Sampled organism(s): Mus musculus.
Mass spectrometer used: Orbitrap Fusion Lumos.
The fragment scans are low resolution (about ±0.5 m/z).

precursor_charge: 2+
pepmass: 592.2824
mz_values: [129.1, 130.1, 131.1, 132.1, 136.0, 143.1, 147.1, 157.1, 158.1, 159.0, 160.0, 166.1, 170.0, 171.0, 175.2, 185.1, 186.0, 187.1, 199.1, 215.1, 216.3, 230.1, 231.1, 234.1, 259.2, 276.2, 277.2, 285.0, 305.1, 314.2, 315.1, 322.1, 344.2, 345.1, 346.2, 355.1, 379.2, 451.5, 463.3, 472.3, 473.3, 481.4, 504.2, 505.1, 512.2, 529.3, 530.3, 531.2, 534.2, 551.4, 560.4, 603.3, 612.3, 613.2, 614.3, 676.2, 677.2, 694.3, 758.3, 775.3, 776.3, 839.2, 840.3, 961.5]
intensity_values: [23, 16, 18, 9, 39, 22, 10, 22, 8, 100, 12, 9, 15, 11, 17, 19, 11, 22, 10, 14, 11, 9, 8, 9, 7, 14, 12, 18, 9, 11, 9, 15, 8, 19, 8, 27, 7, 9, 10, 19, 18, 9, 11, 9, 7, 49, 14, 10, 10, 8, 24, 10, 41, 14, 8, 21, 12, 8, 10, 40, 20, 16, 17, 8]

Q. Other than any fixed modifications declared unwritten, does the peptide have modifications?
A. Reportable modification: yes; oxidation on M5.

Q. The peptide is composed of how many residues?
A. Peptide length = 10 residues.

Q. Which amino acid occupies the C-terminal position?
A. Arginine (R).

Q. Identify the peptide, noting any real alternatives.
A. SAWYM[Oxidation]GPVTR
Match confidence: 0.99

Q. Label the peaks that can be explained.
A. 131.1: a2 | 136.0: imm. Y | 157.1: y1-18 | 175.2: y1 | 259.2: y2-17 | 276.2: y2 | 345.1: b3 | 472.3: y4 | 512.2: y5-17 | 529.3: y5 | 530.3: y5 iso1 | 676.2: y6 | 677.2: y6 iso1 | 694.3: b6-18 | 839.2: y7

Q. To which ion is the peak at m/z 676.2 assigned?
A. m/z 676.2 is y6: the last 6 residues (MGPVTR), charge 1+.

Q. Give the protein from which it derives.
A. Crk-like protein (Crkl, P47941), residues 12 to 21.